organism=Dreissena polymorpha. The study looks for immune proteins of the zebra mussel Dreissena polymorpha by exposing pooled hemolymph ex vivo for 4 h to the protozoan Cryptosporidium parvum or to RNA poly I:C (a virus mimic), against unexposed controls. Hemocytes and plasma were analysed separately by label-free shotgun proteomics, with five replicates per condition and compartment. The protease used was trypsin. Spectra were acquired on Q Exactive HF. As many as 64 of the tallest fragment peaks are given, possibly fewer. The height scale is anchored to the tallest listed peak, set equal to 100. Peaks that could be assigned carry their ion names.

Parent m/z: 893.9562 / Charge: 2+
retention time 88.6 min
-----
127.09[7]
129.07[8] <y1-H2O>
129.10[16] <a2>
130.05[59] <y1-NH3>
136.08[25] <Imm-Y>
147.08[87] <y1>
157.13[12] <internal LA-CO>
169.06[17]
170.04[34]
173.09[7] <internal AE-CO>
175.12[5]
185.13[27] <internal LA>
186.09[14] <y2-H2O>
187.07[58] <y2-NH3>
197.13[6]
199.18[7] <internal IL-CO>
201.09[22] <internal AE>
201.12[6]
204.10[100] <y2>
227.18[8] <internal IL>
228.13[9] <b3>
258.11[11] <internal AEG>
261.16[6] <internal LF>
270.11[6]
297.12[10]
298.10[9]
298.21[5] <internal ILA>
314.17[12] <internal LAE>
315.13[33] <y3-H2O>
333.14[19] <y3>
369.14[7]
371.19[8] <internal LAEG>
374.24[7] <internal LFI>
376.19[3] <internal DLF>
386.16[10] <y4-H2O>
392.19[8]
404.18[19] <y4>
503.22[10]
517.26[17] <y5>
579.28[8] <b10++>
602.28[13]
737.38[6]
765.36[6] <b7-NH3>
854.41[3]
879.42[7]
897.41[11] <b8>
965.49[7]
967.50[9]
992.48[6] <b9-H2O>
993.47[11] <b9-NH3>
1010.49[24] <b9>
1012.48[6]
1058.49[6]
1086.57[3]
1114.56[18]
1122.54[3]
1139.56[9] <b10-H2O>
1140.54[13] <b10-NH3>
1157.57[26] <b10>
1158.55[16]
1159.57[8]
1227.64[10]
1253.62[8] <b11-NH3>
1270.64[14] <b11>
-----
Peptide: VGAYGK[Carbamyl]YDLFILAEGQ [high]
PTMs: carbamylation on K6
Molecular formula: C83H123N19O25
Precursor error: +2.3 ppm
Intensity explained: 76%
Bonds covered: 9 of 15
Protein: MIB/HERC2 domain-containing protein (DPMN_077952, A0A9D3YQA5)
Precursor neutral mass: 1785.898 Da